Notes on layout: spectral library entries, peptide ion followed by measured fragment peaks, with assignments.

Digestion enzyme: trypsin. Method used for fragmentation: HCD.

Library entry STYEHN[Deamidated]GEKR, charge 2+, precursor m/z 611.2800
'110.072': 35 imm H
'112.087': 6 imm R-NH3
'116.071': 21
'129.103': 12
'136.076': 100 imm Y
'143.082': 15
'147.113': 3
'158.093': 4 y1-NH3
'161.093': 23 a2
'171.078': 8 b2-H2O
'175.120': 47 y1
'189.087': 19 b2
'221.106': 4
'226.464': 6
'237.124': 6 int TY-CO
'249.099': 3 int EH-H2O
'253.095': 11 int HN[Deamidated]
'265.119': 14 int TY
'267.109': 7 int EH
'276.089': 3
'293.114': 11 int YE
'303.215': 52 y2
'334.142': 29 b3-H2O
'352.152': 8 b3
'362.179': 5 y6-H2O 2+
'371.187': 53 y6 2+
'382.138': 3 int EHN[Deamidated]
'426.704': 20 y7-H2O 2+
'430.172': 5 int YEH
'435.707': 13 y7 2+
'439.159': 8 int EHN[Deamidated]G
'481.197': 4 b4
'489.280': 56 y4
'499.234': 4
'508.242': 4
'517.240': 39 y8 2+
'518.236': 5
'541.215': 3
'558.759': 4 y9-H2O 2+
'559.774': 3
'567.253': 6
'567.765': 13 y9 2+
'582.276': 4
'584.756': 4
'587.270': 4
'590.260': 5 a5
'593.301': 3
'593.764': 3
'602.274': 14 precursor-H2O 2+
'604.308': 58 y5
'618.254': 5 b5
'623.264': 3
'724.342': 4 y6-NH3
'731.274': 4
'733.287': 8 b6
'741.367': 78 y6
'790.312': 4
'852.400': 9 y7-H2O
'853.390': 7 y7-NH3
'870.408': 39 y7
'870.604': 4
'919.349': 8 b8
'1015.464': 3 y8-H2O
'1033.475': 30 y8
Confidence: 0.99

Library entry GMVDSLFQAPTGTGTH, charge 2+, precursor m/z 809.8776
'110.072': 52 imm H
'113.071': 17
'120.081': 81 imm F
'129.103': 100
'130.087': 14
'136.076': 94
'147.114': 29
'156.078': 23 y1
'157.097': 19
'159.092': 25
'161.075': 18 a2
'169.135': 15
'171.114': 12
'173.093': 12
'173.129': 18
'175.120': 33
'183.115': 12
'183.150': 40
'189.070': 28 b2
'197.130': 21
'201.124': 21
'211.146': 23
'215.140': 30
'225.124': 19
'237.126': 13
'244.167': 14
'249.161': 63
'254.152': 15
'261.159': 15
'277.156': 43
'286.139': 16
'299.138': 12
'300.157': 12
'314.145': 17 y3
'320.163': 14
'326.173': 15
'334.178': 60
'348.199': 20
'369.190': 12
'405.251': 20
'407.231': 30
'449.207': 12
'461.276': 31
'472.216': 21 y5
'484.246': 18
'497.240': 11
'515.252': 11 int PTGTGT
'573.267': 13 y6
'574.357': 12
'597.331': 20
'652.304': 19 y7-H2O
'670.319': 80 y7
'732.437': 20
'741.356': 40 y8
'852.393': 19 y9-NH3
'861.467': 22
'883.456': 12
'1016.483': 28 y10
'1046.534': 15
'1057.594': 89
'1101.558': 31
'1186.634': 31
'1252.703': 15
'1342.720': 18
Confidence: 0.99